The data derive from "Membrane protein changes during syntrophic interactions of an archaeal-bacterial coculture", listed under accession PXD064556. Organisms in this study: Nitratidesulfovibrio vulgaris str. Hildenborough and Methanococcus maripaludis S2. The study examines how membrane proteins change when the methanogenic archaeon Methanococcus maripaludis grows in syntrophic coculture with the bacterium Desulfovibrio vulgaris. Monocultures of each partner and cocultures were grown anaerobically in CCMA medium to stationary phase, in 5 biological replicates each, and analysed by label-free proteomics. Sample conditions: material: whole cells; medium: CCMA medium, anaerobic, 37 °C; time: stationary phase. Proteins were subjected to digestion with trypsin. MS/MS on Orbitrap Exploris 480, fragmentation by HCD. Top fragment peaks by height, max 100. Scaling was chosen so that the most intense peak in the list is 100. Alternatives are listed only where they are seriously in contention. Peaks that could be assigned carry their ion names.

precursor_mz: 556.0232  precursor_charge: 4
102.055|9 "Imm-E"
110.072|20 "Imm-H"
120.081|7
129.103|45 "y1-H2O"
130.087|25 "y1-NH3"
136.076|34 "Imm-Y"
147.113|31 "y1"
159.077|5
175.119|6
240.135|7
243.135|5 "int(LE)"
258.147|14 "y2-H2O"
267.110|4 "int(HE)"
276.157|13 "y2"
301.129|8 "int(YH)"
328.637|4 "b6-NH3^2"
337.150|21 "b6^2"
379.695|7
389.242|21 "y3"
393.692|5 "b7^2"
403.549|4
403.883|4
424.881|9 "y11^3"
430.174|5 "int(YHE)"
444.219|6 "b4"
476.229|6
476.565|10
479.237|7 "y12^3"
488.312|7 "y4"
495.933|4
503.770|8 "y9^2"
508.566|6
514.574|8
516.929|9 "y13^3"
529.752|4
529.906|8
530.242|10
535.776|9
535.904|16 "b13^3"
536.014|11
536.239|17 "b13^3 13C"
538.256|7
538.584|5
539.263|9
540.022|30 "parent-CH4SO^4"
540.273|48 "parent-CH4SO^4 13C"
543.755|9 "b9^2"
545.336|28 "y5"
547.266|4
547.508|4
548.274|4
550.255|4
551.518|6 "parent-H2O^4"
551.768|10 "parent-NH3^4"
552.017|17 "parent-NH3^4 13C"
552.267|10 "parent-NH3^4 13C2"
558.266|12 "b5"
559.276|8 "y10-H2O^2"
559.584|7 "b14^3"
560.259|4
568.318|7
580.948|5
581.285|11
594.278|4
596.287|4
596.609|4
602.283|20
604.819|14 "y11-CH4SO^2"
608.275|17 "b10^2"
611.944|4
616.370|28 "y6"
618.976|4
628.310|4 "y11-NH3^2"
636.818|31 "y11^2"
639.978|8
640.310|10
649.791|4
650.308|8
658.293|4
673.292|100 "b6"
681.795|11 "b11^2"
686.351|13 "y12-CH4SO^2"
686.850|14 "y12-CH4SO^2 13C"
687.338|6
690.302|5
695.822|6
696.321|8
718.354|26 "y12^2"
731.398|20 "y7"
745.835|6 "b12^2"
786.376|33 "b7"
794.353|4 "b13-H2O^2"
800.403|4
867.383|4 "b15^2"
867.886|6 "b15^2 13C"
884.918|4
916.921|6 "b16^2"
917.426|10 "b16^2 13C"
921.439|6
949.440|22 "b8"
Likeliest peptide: TREGNDLYHEM[+15.9949]KDAGVLEK
Certainty: 0.99
Also possible: none found
Share of listed intensity explained: 75% | Bond coverage: 15 of 18 | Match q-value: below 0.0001 | From protein: ATP synthase subunit beta (atpD, Q72E04) | Taxon: Nitratidesulfovibrio vulgaris